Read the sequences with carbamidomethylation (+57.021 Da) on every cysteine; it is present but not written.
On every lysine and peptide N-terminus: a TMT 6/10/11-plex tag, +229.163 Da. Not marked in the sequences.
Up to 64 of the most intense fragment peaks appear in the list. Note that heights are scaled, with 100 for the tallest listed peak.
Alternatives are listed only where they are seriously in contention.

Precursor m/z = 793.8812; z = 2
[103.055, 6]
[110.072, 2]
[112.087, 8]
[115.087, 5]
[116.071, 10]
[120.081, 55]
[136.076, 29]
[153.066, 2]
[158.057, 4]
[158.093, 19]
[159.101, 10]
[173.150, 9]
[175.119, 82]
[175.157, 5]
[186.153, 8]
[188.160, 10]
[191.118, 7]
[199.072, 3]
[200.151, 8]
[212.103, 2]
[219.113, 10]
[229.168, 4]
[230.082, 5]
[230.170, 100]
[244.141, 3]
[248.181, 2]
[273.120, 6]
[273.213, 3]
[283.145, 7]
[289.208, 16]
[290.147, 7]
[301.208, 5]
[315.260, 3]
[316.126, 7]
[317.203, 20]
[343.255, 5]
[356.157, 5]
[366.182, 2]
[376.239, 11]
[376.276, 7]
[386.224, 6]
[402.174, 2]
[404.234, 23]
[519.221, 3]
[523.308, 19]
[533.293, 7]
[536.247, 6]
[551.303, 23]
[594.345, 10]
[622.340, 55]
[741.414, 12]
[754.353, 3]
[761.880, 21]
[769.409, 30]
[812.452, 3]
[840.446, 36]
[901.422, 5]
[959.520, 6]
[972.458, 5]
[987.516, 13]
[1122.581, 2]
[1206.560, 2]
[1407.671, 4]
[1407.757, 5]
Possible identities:
#1 SSFAFAFYM(ox)DR	99%
PTMs: oxidation on M9; Molecular formula: C71[13C]4H104N15[15N]O20S; Theoretical neutral mass: 1585.7438 Da; Matched intensity: 81%; Bonds covered: 9 of 10; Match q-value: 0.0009; Order taken from the database: Y8-M9
Labelled peaks: Imm-R-NH3 = 112.087, Imm-F = 120.081, Imm-Y = 136.076, y1-NH3 = 158.093, y1 = 175.119, internal FA-CO = 191.118, internal FA = 219.113, tag ion = 230.170, y2-NH3 = 273.120, a1 = 289.208, y2 = 290.147, b1 = 317.203, internal FAF = 366.182, a2 = 376.239, b2-H2O = 386.224, b2 = 404.234, a3 = 523.308, b3-H2O = 533.293, y4-CH4SO = 536.247, b3 = 551.303, a4 = 594.345, b4 = 622.340, a5 = 741.414, y6-CH4SO = 754.353, p-CH4SO++ = 761.880, b5 = 769.409, a6 = 812.452, b6 = 840.446, y7-CH4SO = 901.422, a7 = 959.520, y8-CH4SO = 972.458, b7 = 987.516, y10-CH4SO = 1206.560

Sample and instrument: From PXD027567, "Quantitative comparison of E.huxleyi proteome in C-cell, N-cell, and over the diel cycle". Taxon: Emiliania huxleyi. Peptides were generated by digestion with trypsin. Precursors were fragmented using HCD; instrument: Q Exactive HF.